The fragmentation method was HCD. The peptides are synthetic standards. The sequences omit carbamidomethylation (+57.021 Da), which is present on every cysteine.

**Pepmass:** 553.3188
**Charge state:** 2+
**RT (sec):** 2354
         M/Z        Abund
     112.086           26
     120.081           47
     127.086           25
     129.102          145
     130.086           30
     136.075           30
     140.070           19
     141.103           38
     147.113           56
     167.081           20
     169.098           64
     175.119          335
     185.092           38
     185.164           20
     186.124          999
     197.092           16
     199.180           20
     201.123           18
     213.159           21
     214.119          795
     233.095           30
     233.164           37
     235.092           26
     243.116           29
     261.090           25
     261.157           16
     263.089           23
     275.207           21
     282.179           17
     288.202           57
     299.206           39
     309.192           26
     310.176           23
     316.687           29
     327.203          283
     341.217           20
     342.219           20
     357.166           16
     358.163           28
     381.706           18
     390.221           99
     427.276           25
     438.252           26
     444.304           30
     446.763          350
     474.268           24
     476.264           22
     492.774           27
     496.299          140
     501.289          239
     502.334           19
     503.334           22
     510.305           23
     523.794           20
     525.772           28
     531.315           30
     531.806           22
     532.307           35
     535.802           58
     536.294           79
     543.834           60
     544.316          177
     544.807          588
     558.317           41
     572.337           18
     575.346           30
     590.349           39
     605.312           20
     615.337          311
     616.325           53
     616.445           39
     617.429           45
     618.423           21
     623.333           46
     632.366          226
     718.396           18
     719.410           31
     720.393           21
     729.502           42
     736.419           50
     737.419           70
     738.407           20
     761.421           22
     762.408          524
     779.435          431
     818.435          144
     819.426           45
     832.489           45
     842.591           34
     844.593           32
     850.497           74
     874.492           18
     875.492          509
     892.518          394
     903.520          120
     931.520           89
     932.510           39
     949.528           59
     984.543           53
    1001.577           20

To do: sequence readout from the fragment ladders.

Precursor neutral mass is 1104.623 Da (m/z 553.3188, charge state 2+).

Take water plus a proton (19.018) as the start and read the y series from the C-terminus:
y1 175.119: +156.101 = R
y2 288.202: +113.083 = L/I
y3 444.304: +156.102 = R
y4 575.346: +131.042 = M
y5 632.366: +57.020 = G
y6 779.435: +147.069 = F
y7 892.518: +113.083 = L/I
Whole peptide (MH+) minus the last y ion: 213.11 = possibly G + R, or N + V (order not shown)

The b series goes from the N-terminus, and its starting value is a proton (1.007):
b2 214.119: +213.112 = possibly G + R, or N + V (order not shown)
b3 327.203: +113.084 = L/I
b4 474.268: +147.065 = F
b(n) 818.435: +344.167 = a stretch of undetermined residues
b(n) 931.520: +113.085 = L/I
The whole peptide (MH+ - H2O) lies 156.10 above the last b ion, matching R

Result: [gap 213.112]LFGMRLR, incomplete where a mass is shown. Read L as L or I.

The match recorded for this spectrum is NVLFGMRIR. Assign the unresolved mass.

NV weighs 213.111, for the gap of 213.112.
Total: 1104.623 Da calculated, 1104.623 Da from the precursor.

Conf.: confident
Peak assignments: 175.119 -> y_1 | 288.202 -> y_2 | 444.304 -> y_3 | 575.346 -> y_4 | 632.366 -> y_5 | 316.687 -> y_5++ | 779.435 -> y_6 | 390.221 -> y_6++ | 892.518 -> y_7 | 446.763 -> y_7++ | 496.299 -> y_8++ | 214.119 -> b_2 | 327.203 -> b_3 | 474.268 -> b_4 | 818.435 -> b_7 | 931.520 -> b_8 | 427.276 -> y_3-NH3 | 558.317 -> y_4-NH3 | 615.337 -> y_5-NH3 | 762.408 -> y_6-NH3 | 381.706 -> y_6-NH3++ | 875.492 -> y_7-NH3 | 438.252 -> y_7-NH3++ | 197.092 -> b_2-NH3 | 309.192 -> b_3-H2O | 310.176 -> b_3-NH3 | 186.124 -> a_2 | 299.206 -> a_3 | 903.520 -> a_8 | 544.316 -> precursor-H2O++ | 544.807 -> precursor-NH3++ | 185.164 -> VL-CO internal | 213.159 -> VL internal | 233.164 -> LF-CO internal | 261.157 -> LF internal | 112.086 -> immonium R-NH3 | 120.081 -> immonium F